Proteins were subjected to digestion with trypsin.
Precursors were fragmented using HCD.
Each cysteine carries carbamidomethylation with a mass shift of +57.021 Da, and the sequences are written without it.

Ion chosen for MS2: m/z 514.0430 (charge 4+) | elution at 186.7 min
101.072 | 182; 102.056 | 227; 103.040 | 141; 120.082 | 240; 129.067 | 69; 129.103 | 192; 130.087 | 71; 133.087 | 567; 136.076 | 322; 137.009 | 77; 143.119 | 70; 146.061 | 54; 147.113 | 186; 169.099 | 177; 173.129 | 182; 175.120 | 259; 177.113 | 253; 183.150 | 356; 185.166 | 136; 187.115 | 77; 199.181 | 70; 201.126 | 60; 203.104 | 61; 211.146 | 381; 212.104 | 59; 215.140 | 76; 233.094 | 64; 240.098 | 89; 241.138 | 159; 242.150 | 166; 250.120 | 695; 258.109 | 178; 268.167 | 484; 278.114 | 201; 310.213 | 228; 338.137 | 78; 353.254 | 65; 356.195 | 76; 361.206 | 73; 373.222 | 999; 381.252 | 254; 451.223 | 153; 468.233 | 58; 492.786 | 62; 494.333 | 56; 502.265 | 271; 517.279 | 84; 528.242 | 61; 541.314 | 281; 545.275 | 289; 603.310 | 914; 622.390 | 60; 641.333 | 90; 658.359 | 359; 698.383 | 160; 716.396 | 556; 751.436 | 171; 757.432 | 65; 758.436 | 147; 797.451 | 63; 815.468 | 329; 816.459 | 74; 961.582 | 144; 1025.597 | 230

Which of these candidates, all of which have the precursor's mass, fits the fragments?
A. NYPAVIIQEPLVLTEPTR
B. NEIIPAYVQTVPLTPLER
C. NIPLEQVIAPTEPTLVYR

NYPAVIIQEPLVLTEPTR, labeled A.

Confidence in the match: 0.99
Identified fragments:
| m/z | ion |
|---|---|
| 101.072 | Q immonium |
| 102.056 | E immonium |
| 136.076 | Y immonium |
| 169.099 | int PA |
| 175.120 | y1 |
| 183.150 | int PL-CO |
| 187.115 | y3++ |
| 211.146 | int PL |
| 215.140 | int LT |
| 240.098 | int QE-H2O |
| 242.150 | int IQ |
| 250.120 | a2 |
| 258.109 | int QE |
| 268.167 | int PAV |
| 278.114 | b2 |
| 310.213 | int PLV |
| 356.195 | y3-NH3 |
| 373.222 | y3 |
| 381.252 | int PAVI |
| 494.333 | int PAVII |
| 502.265 | y4 |
| 517.279 | a5 |
| 528.242 | b5-NH3 |
| 545.275 | b5 |
| 603.310 | y5 |
| 641.333 | b6-NH3 |
| 658.359 | b6 |
| 698.383 | y6-H2O |
| 716.396 | y6 |
| 797.451 | y7-H2O |
| 815.468 | y7 |
| 1025.597 | y9 |